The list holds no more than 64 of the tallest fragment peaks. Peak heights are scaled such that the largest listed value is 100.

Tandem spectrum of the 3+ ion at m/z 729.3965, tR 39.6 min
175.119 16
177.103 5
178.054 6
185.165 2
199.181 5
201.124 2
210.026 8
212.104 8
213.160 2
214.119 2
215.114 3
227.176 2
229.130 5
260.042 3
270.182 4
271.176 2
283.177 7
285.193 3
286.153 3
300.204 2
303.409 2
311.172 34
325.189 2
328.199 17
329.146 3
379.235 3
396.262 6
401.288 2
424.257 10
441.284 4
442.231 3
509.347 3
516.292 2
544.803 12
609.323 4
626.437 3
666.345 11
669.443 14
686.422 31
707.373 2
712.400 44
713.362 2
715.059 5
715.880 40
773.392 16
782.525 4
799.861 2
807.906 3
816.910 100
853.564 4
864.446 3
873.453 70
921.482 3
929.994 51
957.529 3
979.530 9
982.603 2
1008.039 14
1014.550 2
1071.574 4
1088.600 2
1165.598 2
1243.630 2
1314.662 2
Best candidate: K(carb)GVLISDVNEGGPSFAAGIRR
Estimated probability: 85%
Modified residues: carbamylation on K1; Molecular formula: C94H156N30O30; Explained intensity: 73%; Backbone bonds with an ion: 13 of 20; From protein: Protease Do (degP, A0A0S4KWP4); Protein's organism: Candidatus Nitrospira; Measured neutral mass: 2185.168 Da; Stretches of unproven order: G12-A16, A17-R20
Matched peaks: y1 at 175.119, VL-28 internal at 185.165, LI-28 internal at 199.181, IS internal at 201.124, b2-17 at 212.104, VL internal at 213.160, VN internal at 214.119, LI internal at 227.176, b2 at 229.130, GVL internal at 270.182, a3 at 300.204, b3-17 at 311.172, b3 at 328.199, DVN internal at 329.146, b4-17 at 424.257, b4 at 441.284, y10^2 at 516.292, y11^2 at 544.803, y12^2 at 609.323, y13^2 at 666.345, y14-17^2 at 707.373, y14^2 at 715.880, y15^2 at 773.392, b16^2 at 807.906, y16^2 at 816.910, y17-18^2 at 864.446, y17^2 at 873.453, y18-17^2 at 921.482, y18^2 at 929.994, y9-17 at 957.529, y19^2 at 979.530, y20^2 at 1008.039, y10-17 at 1014.550, y11-17 at 1071.574, y11 at 1088.600, y13-17 at 1314.662

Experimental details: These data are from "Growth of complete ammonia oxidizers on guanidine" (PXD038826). Species sampled: Candidatus Nitrospira inopinata. Enzyme used for proteolysis: trypsin. Mass spectrometer Q Exactive HF, fragmentation HCD.